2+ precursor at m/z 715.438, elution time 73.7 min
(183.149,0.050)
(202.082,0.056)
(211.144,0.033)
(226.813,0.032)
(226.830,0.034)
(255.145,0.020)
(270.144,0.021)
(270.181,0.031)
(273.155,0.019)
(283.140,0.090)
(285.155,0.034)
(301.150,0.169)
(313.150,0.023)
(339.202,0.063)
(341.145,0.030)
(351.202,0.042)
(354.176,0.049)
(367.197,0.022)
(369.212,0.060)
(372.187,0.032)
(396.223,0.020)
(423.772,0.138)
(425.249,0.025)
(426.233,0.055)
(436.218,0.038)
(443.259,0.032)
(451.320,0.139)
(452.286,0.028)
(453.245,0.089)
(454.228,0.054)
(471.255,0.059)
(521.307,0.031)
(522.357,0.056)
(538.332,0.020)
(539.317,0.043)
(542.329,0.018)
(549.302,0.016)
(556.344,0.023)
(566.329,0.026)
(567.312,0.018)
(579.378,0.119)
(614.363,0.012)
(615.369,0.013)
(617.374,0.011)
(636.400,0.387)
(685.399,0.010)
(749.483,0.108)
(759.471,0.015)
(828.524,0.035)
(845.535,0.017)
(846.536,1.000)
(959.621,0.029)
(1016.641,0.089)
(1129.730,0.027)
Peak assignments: y1+ at 451.320, y2+ at 522.357, y3+ at 579.378, y4+ at 636.400, y5+ at 749.483, y6+ at 846.536, y6++ at 423.772, y7+ at 959.621, y8+ at 1016.641, y9+ at 1129.730, b2+ at 202.082, b3+ at 301.150, b5+ at 471.255, b3-H2O+ at 283.140, b4-H2O+ at 396.223, b5-H2O+ at 453.245, b5-NH3+ at 454.228, b6-H2O+ at 566.329, b6-NH3+ at 567.312, a3+ at 273.155, a5+ at 443.259, int. LP-CO at 183.149, int. LP at 211.144, int. VLG at 270.181
Plausible peptides:
1) NSVLGLPLGGAK(+304.21) | firm
Modified residues: a TMTpro tag on K12 | Calculated monoisotopic mass: 1428.8625 Da | Matched intensity: 76% | Protein match: Glutamate dehydrogenase (Bd0717, Q6MPX2) | Protein positions: 101-112 | Taxon: Bdellovibrio bacteriovorus | Residues the ladder does not order: N1-S2

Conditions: Digest: trypsin. Run on Orbitrap Fusion Lumos.